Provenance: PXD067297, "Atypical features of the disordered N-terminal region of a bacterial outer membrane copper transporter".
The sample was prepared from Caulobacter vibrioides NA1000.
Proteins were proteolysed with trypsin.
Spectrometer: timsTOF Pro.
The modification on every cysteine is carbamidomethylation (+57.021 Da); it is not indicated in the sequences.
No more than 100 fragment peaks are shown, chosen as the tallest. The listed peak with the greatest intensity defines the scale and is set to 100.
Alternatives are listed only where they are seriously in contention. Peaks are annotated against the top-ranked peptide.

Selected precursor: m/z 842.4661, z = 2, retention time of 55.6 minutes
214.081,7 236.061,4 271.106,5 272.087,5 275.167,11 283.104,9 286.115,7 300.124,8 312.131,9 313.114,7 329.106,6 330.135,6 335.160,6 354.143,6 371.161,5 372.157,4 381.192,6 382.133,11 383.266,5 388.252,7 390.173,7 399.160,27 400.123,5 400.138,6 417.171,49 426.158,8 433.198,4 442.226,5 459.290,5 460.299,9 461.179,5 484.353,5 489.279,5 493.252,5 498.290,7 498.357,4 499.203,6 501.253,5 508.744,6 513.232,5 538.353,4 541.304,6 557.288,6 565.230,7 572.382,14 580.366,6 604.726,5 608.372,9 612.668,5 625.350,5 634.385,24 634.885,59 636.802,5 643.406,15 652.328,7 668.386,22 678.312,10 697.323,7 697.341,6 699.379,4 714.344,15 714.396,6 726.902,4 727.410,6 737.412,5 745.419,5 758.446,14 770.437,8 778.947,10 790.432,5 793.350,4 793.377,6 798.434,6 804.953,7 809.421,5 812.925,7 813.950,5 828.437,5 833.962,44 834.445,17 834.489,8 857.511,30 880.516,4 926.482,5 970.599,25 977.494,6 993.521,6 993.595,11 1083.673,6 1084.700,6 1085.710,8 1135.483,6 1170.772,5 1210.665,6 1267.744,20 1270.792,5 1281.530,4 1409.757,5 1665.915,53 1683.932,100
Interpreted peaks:
- y3+ +AGK, 275.167
- y4+ +I, 388.252
- y5+ +A, 459.290
- y6+ +L, 572.382
- y7+ +A, 643.406
- y8+ +D, 758.446
- y9+ +V, 857.511
- y10+ +L, 970.599
- y11+ +L, 1083.673
- y13+ +PS, 1267.744
- y13++, 634.385
- y17++, 813.950
- b4+, 330.135
- b5+ +S, 417.171
- b8+ +PSL, 714.344
- b10+ +LV, 926.482
- b15+, 1409.757
- y17-H2O++, 804.953
- b4-H2O+, 312.131
- b4-NH3+, 313.114
- b5-H2O+, 399.160
- b5-NH3+, 400.138
- b8-NH3+, 697.323
- b9-H2O+, 809.421
- precursor-NH3++, 833.962
- internal PSLLVD, 625.350
Interpretation: GASNSPSLLVDALAIAGK
Reliability: 0.99
Alternatives: none
Mods: none; Molecular formula: C73H126N20O25; Precursor mass error: -1.6 ppm; Share of listed intensity explained: 36%; Bonds covered: 12 of 17; Protein: Zn-dependent protease family protein (CCNA_00311, A0A0H3C495); Organism: Caulobacter vibrioides; Order not shown by the fragments: A2-N4, P6-S7, A16-K18